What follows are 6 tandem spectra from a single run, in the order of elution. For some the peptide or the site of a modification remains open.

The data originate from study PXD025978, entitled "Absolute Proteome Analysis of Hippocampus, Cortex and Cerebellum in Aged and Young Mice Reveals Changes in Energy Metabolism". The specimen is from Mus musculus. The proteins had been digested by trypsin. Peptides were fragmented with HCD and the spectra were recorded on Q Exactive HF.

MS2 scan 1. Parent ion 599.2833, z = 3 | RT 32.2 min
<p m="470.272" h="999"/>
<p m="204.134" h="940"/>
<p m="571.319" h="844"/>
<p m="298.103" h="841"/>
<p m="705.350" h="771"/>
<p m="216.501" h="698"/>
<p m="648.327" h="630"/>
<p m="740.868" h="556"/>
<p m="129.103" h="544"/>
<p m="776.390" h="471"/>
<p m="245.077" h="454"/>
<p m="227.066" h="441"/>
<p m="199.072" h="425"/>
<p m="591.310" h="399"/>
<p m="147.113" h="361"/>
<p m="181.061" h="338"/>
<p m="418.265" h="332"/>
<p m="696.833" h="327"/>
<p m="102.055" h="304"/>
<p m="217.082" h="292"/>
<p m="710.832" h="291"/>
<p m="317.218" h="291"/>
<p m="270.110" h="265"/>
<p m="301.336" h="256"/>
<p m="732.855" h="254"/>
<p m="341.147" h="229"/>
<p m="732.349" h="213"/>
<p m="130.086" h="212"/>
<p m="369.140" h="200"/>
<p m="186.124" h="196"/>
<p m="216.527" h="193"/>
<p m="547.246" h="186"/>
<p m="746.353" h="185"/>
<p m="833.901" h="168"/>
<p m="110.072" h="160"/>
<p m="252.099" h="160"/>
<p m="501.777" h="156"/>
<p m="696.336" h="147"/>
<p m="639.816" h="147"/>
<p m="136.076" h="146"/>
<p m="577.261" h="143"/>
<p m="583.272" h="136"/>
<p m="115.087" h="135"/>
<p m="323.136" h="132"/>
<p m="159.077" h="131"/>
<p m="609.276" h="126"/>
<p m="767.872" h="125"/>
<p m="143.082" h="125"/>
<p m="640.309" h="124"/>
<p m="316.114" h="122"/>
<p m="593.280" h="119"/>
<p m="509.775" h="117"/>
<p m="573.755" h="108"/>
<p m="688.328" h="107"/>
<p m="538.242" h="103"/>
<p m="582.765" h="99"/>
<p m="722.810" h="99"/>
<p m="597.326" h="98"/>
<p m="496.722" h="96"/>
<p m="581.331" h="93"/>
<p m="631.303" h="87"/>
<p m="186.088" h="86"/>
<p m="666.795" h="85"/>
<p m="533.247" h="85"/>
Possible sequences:
- EDAANNYARGH(+15.99)YTIGK	medium
Observed mass: 1794.828 Da
What each peak is: 147.11 y1, 204.13 y2, 317.22 y3, 418.27 y4, 581.33 y5, 509.78 y9²⁺, 591.31 y10²⁺, 648.33 y11²⁺, 705.35 y12²⁺, 740.87 y13²⁺, 776.39 y14²⁺, 833.90 y15²⁺, 245.08 b2, 316.11 b3, 129.10 y1-H2O, 130.09 y1-NH3, 186.12 y2-H2O, 639.82 y11-NH3²⁺, 696.83 y12-NH3²⁺, 732.35 y13-NH3²⁺, 767.87 y14-NH3²⁺, 227.07 b2-H2O, 298.10 b3-H2O, 369.14 b4-H2O, 102.06 a1, 217.08 a2, 593.28 precursor-H2O³⁺, 115.09 int AA-CO, 143.08 int AA, 186.09 int AN, 110.07 Imm-H, 136.08 Imm-Y, 732.86 y13-NH3²⁺+i

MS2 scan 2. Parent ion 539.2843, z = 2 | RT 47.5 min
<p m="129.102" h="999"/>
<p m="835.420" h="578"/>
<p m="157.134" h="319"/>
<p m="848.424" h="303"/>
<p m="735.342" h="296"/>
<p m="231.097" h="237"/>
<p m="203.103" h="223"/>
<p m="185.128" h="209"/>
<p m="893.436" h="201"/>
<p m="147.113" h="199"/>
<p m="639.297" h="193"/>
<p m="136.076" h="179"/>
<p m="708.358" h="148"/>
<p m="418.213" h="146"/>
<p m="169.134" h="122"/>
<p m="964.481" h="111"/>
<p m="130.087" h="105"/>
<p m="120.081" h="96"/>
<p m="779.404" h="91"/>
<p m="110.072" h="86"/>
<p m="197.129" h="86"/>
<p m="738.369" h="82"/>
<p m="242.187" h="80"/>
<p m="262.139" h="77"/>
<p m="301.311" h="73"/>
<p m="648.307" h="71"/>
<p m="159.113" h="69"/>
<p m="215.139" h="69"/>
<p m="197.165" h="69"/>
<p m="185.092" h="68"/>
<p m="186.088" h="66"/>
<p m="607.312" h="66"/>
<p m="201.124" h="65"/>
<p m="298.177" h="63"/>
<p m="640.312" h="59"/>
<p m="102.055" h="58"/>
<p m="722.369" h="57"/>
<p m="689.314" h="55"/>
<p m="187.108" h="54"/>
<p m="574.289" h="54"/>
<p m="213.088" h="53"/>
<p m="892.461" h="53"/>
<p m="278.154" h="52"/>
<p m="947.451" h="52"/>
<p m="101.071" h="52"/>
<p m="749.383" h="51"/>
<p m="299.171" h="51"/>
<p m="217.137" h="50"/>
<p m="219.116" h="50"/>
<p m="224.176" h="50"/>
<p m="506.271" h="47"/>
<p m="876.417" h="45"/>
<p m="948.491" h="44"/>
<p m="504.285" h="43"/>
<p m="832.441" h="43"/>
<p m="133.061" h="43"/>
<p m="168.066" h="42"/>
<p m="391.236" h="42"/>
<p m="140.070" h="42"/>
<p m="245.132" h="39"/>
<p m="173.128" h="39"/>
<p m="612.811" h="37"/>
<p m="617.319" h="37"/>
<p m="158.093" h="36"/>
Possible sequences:
- LANATTDLMK	high
Cleavages seen: 9 of 9 | Observed mass: 1076.554 Da | Residues the ladder does not order: none
What each peak is: 147.11 y1, 278.15 y2, 391.24 y3, 506.27 y4, 607.31 y5, 708.36 y6, 779.40 y7, 893.44 y8, 964.48 y9, 185.13 b2, 299.17 b3, 129.10 y1-H2O, 130.09 y1-NH3, 876.42 y8-NH3, 947.45 y9-NH3, 157.13 a2

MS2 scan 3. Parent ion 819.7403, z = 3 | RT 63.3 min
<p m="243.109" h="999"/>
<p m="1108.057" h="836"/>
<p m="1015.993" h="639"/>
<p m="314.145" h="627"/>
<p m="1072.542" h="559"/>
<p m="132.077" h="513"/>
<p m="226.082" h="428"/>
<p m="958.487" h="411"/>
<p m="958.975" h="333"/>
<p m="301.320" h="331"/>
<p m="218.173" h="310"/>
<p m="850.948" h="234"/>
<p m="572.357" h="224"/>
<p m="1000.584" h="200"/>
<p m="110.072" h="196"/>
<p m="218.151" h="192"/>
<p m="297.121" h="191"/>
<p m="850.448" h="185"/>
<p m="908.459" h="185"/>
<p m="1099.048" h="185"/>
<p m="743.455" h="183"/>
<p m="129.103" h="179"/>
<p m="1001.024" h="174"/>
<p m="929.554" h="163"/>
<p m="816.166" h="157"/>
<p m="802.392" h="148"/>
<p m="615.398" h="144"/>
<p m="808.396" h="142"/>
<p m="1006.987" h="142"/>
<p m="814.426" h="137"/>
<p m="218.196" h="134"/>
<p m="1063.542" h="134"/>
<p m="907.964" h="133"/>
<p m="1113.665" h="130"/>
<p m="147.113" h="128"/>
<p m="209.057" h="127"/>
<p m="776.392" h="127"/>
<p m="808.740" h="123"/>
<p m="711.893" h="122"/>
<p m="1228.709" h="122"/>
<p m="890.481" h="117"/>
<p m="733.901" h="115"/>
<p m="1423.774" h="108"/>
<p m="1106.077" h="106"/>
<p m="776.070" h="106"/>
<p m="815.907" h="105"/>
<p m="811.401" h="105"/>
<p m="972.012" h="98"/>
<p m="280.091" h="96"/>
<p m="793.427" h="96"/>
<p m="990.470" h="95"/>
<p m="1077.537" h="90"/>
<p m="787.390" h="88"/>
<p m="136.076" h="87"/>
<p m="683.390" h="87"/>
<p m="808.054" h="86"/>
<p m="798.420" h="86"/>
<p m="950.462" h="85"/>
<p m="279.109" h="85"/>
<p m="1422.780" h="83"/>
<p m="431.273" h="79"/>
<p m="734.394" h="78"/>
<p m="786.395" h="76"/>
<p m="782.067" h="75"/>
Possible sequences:
- NQALN(+0.98)TDNYGHDLASVQALQRK	fairly high
- NQALNTDN(+0.98)YGHDLASVQALQRK	very low
Cleavages seen: 17 of 21 | Observed mass: 2456.199 Da | Residues the ladder does not order: N1-Q2, S15-V16, A18-L19, Q20-R21
What each peak is (best match): 147.11 y1, 431.27 y3, 615.40 y5, 743.46 y6, 929.55 y8, 1000.58 y9, 1113.67 y10, 1228.71 y11, 683.39 y12²⁺, 1422.78 y13, 711.89 y13²⁺, 793.43 y14²⁺, 850.45 y15²⁺, 907.96 y16²⁺, 958.49 y17²⁺, 1015.99 y18²⁺, 1072.54 y19²⁺, 1108.06 y20²⁺, 243.11 b2, 314.15 b3, 129.10 y1-H2O, 1006.99 y18-H2O²⁺, 1063.54 y19-H2O²⁺, 1099.05 y20-H2O²⁺, 226.08 b2-NH3, 297.12 b3-NH3, 110.07 Imm-H, 136.08 Imm-Y, 850.95 y15²⁺+i, 908.46 y16²⁺+i, 1423.77 y13+i

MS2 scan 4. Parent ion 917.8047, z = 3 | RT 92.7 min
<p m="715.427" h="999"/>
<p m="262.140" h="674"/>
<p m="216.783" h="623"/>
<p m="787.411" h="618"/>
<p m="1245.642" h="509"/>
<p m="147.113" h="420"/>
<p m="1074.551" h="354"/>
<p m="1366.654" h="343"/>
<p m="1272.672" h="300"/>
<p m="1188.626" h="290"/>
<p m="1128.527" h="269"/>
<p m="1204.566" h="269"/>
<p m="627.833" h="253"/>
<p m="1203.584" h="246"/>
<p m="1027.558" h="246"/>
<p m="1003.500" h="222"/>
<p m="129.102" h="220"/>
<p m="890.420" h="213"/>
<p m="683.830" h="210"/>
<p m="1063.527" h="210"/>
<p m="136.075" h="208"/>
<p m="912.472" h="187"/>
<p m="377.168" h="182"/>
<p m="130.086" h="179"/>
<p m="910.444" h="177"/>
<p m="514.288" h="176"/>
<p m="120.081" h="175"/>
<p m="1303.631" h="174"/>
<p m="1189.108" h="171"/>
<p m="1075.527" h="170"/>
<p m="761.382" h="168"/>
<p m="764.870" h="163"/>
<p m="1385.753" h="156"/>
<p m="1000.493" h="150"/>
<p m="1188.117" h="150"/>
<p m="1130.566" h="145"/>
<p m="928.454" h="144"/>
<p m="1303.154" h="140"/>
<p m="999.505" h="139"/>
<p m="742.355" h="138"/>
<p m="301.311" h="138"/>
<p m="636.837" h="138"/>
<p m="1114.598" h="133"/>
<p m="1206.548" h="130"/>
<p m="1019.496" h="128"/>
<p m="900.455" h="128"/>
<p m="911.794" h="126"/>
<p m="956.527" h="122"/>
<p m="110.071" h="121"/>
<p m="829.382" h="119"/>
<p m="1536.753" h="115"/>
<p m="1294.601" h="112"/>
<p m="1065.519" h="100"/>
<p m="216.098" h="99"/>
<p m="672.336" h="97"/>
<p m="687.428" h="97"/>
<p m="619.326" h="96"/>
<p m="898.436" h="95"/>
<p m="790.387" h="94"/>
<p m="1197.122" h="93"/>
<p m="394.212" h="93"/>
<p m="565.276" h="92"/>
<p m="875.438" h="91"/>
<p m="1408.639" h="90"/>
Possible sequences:
- GLFRAAVPSGASTGIYEALELRDN(+0.98)DK	fairly high
Cleavages seen: 15 of 25 | Observed mass: 2750.392 Da | Residues the ladder does not order: G1-V7, P8-G10, L21-D23
What each peak is: 147.11 y1, 262.14 y2, 377.17 y3, 761.38 y6, 890.42 y7, 1003.50 y8, 1074.55 y9, 1203.58 y10, 1366.65 y11, 683.83 y11²⁺, 1536.75 y13, 898.44 y16²⁺, 715.43 b7, 956.53 b10, 1027.56 b11, 514.29 b11²⁺, 1114.60 b12, 1272.67 b14, 636.84 b14²⁺, 1385.75 b15, 1188.12 b23²⁺, 1245.64 b24²⁺, 1303.15 b25²⁺, 129.10 y1-H2O, 130.09 y1-NH3, 1130.57 y22-H2O²⁺, 627.83 b14-H2O²⁺, 687.43 a7, 911.79 precursor-H2O³⁺, 216.10 int SGA, 120.08 Imm-F, 136.08 Imm-Y, 1188.63 b23²⁺+i

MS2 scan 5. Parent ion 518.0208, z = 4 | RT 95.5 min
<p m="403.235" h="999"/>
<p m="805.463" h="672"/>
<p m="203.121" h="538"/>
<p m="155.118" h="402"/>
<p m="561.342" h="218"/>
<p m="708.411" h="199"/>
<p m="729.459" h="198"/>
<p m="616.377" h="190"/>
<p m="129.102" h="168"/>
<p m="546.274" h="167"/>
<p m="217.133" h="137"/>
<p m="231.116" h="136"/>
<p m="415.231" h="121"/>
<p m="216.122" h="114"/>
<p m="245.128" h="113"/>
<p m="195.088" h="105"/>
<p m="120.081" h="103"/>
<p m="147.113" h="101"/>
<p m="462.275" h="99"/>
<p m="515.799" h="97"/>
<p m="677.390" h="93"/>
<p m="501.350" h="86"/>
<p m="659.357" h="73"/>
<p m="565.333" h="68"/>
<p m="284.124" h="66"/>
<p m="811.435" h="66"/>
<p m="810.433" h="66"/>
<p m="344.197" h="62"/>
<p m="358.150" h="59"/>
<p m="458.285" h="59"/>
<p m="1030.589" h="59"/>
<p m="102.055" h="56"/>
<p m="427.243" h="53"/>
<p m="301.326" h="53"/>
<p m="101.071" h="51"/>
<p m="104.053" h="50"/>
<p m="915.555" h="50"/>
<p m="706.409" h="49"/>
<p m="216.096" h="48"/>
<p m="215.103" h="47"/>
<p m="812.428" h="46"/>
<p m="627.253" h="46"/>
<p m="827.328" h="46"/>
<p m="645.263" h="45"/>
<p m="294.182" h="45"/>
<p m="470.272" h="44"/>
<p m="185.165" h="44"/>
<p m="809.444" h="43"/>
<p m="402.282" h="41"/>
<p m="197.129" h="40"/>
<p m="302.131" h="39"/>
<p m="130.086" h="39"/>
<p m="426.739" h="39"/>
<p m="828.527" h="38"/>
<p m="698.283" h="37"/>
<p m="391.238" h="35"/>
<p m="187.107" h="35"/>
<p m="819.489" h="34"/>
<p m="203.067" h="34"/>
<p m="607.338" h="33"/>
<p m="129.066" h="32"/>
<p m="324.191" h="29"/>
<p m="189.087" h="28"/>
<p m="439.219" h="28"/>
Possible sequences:
- GHYTEGAE(-18.01)LVDSVLDVVRK	medium
Observed mass: 2068.054 Da
What each peak is: 147.11 y1, 402.28 y3, 501.35 y4, 616.38 y5, 729.46 y6, 828.53 y7, 915.56 y8, 458.29 y8²⁺, 1030.59 y9, 515.80 y9²⁺, 344.20 y9³⁺, 565.33 y10²⁺, 677.39 y12²⁺, 195.09 b2, 358.15 b3, 645.26 b6, 827.33 b8, 129.10 y1-H2O, 130.09 y1-NH3, 627.25 b6-H2O, 698.28 b7-H2O, 324.19 int E(-18.01)LV, 439.22 int E(-18.01)LVD, 470.27 int DVVR, 102.06 Imm-E

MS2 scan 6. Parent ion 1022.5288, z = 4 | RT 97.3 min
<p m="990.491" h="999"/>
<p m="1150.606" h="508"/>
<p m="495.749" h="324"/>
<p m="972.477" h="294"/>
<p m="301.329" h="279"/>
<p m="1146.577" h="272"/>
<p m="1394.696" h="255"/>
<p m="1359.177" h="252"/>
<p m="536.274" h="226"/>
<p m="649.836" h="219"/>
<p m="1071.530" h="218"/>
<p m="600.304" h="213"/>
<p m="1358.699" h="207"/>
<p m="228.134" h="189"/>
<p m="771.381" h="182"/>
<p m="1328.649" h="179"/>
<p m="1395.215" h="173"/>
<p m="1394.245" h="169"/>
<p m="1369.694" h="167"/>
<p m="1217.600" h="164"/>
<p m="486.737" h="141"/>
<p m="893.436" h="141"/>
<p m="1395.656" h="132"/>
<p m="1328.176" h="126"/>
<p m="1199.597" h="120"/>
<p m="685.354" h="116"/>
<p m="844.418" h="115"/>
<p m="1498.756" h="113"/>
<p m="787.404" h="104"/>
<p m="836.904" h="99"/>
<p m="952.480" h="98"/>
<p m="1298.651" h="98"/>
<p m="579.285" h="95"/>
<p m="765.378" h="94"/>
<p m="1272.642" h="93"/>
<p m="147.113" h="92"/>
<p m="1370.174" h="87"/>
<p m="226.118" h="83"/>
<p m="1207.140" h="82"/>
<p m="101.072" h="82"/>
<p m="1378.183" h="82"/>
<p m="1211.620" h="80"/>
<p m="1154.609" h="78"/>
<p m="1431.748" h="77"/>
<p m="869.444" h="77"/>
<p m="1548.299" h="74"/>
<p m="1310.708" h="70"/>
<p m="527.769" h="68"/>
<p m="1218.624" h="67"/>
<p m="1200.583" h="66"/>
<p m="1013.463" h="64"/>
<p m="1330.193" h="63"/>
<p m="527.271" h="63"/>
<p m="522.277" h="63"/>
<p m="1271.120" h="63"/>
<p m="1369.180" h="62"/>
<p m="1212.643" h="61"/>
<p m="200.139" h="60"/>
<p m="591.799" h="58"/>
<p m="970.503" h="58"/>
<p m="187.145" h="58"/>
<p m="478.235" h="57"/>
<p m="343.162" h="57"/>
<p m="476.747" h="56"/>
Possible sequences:
- EIRESTGAQVQVAGDMLPNSTERAITIAGVPQSVTECVK via the M+2 peak	fairly high
Cleavages seen: 22 of 38 | Observed mass: 4086.086 Da (M+2 peak) | Residues the ladder does not order: E1-A8, P18-A24, S33-V34, E36-V38
What each peak is: 147.11 y1, 478.24 y4, 579.29 y5, 765.38 y7, 893.44 y8, 990.49 y9, 495.75 y9²⁺, 1146.58 y11, 1217.60 y12, 1431.75 y14, 1150.61 y22²⁺, 1207.14 y23²⁺, 1272.64 y24²⁺, 1330.19 y25²⁺, 1358.70 y26²⁺, 844.42 b8, 972.48 b9, 486.74 b9²⁺, 1071.53 b10, 536.27 b10²⁺, 1199.60 b11, 600.30 b11²⁺, 1298.65 b12, 649.84 b12²⁺, 1369.69 b13, 685.35 b13²⁺, 771.38 b15²⁺, 836.90 b16²⁺, 1271.12 b24²⁺, 1378.18 b26²⁺, 1498.76 b29²⁺, 1548.30 b30²⁺, 1200.58 y12-NH3, 527.27 b10-H2O²⁺, 527.77 b10-NH3²⁺, 591.80 b11-NH3²⁺, 1369.18 b26-H2O²⁺, 200.14 int QV-CO, 226.12 int PQ, 228.13 int QV, 343.16 int VAGD, 101.07 Imm-Q